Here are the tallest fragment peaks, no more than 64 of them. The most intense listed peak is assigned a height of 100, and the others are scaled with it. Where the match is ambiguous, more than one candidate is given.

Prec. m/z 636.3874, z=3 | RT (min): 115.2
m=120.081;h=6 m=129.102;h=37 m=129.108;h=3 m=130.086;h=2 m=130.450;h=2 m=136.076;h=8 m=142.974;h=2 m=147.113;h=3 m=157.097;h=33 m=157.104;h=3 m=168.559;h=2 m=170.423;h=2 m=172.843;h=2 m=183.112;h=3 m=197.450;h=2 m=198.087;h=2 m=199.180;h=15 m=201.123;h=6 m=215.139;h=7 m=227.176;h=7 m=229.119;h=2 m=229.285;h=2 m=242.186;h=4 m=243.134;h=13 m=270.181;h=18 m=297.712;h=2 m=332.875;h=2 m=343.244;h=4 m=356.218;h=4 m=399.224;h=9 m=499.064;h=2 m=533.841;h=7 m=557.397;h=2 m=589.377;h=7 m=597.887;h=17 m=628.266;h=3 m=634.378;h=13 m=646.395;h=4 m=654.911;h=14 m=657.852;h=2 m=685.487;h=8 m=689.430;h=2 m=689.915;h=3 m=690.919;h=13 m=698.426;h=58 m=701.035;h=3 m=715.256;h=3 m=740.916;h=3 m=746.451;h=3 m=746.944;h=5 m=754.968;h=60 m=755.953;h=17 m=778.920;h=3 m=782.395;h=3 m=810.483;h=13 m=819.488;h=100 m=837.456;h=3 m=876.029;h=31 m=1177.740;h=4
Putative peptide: [Carbamyl]-LIEISNPALIDLIRRK, probability 85%
Calculated mass: 1906.1364 Da
Mass error: +2.1 ppm
Explained intensity: 80%
Bond coverage: 8 of 15
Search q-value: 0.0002
Protein match: Lon protease homolog, mitochondrial (LOC113493795, A0A7E5VH18)
Position in protein: 126-141
Neutral mass: 1906.140 Da
Residues whose order the peaks leave open: P7-D11, L12-R15
Peak assignments: 129.102 [a1], 130.086 [y1-NH3], 147.113 [y1], 157.097 [b1], 183.112 [int. IS-H2O], 199.180 [int. LI-CO], 201.123 [int. IS], 215.139 [int. IE-CO], 227.176 [int. LI], 229.119 [int. ID], 242.186 [a2], 243.134 [int. IE], 270.181 [b2], 343.244 [y5^2], 356.218 [int. IEI], 399.224 [b3], 589.377 [y10-NH3^2], 597.887 [y10^2], 646.395 [y11-NH3^2], 654.911 [y11^2], 685.487 [y5], 689.915 [y12-NH3^2], 698.426 [y12^2], 746.451 [y13-NH3^2], 754.968 [y13^2], 810.483 [y14-H2O^2], 819.488 [y14^2], 876.029 [y15^2], 1177.740 [y10-NH3]

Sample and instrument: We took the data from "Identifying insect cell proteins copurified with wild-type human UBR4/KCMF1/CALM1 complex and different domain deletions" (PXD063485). Source species: Trichoplusia ni. Conditions of this sample: strain: High Five cells; material: purified recombinant human UBR4/KCMF1/CALM1 complex with copurified insect proteins; extract: HisTrap affinity and size-exclusion purification. Proteolytic enzyme: trypsin. Precursors were fragmented using HCD; instrument: Orbitrap Exploris 480.